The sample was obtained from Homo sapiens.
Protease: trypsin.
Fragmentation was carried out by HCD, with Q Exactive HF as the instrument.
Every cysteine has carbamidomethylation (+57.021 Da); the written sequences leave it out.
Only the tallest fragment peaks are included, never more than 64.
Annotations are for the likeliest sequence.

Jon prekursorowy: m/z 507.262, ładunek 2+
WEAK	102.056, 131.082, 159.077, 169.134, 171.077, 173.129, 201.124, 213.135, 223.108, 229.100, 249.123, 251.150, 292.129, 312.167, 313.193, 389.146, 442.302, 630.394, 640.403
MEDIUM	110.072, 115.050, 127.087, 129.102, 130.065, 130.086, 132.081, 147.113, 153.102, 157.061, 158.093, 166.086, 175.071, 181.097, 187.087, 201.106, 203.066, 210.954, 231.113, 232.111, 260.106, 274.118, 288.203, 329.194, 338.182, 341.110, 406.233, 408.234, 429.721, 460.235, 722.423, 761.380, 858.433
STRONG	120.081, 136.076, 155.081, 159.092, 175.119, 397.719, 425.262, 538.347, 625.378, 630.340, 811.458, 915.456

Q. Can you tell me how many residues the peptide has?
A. 8 amino acid residues.

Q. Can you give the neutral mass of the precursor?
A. Subtract 1.00728 from the m/z and multiply the result by 2: 1012.509 Da.

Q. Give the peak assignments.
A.
175.119	y1 +R
288.203	y2 +L
425.262	y3 +H
538.347	y4 +I
625.378	y5 +S
313.193	y5++
811.458	y6 +W
406.233	y6++
203.066	b2 +SD
389.146	b3 +W
158.093	y1-NH3
408.234	y3-NH3
397.719	y6-NH3++
175.071	a2
173.129	internal SI-CO
201.124	internal SI
251.150	internal IH
274.118	internal WS
338.182	internal SIH
110.072	Imm-H
159.092	Imm-W

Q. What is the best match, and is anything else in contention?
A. SDWSIHLR (99%)

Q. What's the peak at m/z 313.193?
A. Ion y5++ is the peak at m/z 313.193: the last 5 residues (SIHLR), charge 2+.

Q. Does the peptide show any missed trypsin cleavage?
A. None were missed.

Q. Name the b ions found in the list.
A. b2 and b3.